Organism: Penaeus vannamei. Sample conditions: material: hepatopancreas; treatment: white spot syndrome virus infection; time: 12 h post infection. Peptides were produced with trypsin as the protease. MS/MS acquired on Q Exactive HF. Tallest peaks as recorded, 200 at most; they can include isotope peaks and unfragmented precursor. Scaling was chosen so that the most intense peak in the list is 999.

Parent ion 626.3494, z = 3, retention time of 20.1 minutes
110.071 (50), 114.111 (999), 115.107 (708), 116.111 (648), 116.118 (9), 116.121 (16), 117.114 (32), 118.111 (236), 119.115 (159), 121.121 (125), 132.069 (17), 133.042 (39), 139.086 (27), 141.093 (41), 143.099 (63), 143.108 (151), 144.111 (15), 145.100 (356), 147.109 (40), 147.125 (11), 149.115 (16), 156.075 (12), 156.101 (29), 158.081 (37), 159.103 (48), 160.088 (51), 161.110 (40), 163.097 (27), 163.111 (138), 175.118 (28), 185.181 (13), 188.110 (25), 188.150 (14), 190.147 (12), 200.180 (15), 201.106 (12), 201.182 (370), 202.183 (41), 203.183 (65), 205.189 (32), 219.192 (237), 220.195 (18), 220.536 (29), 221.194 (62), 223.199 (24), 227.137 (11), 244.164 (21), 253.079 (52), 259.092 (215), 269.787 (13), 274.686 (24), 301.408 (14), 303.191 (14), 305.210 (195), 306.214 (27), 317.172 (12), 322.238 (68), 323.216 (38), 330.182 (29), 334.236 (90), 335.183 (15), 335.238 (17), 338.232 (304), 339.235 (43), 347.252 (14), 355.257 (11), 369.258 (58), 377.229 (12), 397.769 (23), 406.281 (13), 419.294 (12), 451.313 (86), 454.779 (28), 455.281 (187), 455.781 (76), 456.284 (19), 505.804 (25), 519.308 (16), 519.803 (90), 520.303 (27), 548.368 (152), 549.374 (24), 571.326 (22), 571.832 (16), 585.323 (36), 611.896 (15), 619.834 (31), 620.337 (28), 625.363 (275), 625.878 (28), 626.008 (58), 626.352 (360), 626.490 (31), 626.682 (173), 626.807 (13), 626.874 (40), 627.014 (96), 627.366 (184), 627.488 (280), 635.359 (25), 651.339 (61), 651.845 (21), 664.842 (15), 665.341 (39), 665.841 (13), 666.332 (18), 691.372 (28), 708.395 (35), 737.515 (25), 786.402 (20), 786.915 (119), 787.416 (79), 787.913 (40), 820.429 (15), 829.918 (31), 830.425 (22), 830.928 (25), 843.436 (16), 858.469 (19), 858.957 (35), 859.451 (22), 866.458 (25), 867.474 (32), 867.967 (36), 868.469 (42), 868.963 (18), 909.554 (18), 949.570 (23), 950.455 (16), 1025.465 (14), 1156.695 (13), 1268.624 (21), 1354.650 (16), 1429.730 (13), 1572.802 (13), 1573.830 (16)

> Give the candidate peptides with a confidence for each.
[iTRAQ8plex]-K[iTRAQ8plex]GDEMC[Carbamidomethyl]PK[iTRAQ8plex] (confident, 99%)

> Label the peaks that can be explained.
114.111 reporter ion; 115.107 reporter ion; 116.111 reporter ion; 116.118 reporter ion; 116.121 reporter ion; 117.114 reporter ion; 118.111 reporter ion; 119.115 reporter ion; 121.121 reporter ion; 133.042 imm(C(cam)); 274.686 y2^2; 305.210 cleaved tag; 306.214 cleaved tag+i; 369.258 b1^2; 397.769 b2^2; 451.313 y1; 455.281 b3^2; 455.781 b3^2+i; 456.284 b3^2+2i; 519.803 b4^2; 520.303 b4^2+i; 548.368 y2; 549.374 y2+i; 585.323 b5^2; 626.352 precursor^3; 626.682 precursor^3+i; 627.014 precursor^3+2i; 665.341 b6^2; 665.841 b6^2+i; 691.372 y3-NH3; 708.395 y3; 737.515 b1; 909.554 b3

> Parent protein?
Putative hemocytin (C7M84_019118, A0A3R7P7D5), residues 2039 to 2046.

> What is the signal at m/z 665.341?
m/z 665.341 is identified as b6^2, representing the first 6 residues (KGDEMC), charge 2+.

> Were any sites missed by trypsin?
1 skipped, after K1.

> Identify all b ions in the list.
b1, b2, b3, b4, b5 and b6.